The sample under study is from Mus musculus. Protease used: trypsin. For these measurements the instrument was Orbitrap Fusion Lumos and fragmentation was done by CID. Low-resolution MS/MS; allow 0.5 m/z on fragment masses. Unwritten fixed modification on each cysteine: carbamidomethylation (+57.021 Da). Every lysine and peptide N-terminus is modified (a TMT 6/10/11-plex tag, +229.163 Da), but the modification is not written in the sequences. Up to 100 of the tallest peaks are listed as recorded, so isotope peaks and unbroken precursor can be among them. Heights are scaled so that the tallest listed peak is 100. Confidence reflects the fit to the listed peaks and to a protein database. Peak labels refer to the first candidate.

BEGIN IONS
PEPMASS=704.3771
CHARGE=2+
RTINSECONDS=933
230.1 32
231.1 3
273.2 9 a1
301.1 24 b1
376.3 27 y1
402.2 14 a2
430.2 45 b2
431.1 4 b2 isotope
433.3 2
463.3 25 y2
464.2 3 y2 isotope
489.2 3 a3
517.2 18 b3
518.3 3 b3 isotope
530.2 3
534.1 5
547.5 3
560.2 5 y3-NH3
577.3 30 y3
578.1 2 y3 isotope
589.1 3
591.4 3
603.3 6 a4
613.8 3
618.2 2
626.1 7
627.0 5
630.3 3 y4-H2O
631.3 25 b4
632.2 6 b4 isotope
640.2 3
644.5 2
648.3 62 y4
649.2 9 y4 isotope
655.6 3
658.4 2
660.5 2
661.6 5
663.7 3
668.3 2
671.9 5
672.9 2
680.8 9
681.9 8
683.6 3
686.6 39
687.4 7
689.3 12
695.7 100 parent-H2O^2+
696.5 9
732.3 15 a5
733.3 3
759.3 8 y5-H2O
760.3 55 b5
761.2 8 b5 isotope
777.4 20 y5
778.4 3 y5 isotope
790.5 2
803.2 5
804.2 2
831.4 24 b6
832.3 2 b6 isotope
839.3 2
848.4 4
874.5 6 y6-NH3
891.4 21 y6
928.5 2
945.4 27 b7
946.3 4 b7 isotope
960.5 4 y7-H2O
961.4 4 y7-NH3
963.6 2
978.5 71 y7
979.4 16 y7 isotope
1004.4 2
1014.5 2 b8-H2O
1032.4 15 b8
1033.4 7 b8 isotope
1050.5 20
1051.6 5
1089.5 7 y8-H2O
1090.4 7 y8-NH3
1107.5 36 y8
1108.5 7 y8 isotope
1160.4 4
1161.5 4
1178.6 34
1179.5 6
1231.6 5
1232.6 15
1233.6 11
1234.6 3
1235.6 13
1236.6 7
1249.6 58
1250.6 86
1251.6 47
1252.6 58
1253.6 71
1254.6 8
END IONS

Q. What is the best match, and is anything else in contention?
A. AESNEANSK [very high]

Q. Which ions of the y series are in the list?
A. y1, y2, y3, y4, y5, y6, y7 and y8.

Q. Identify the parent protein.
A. BBSome complex member BBS1 (Bbs1, Q3V3N7), residues 14 to 22.

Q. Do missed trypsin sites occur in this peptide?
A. No missed cleavages.

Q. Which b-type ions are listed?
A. b1, b2, b3, b4, b5, b6, b7 and b8.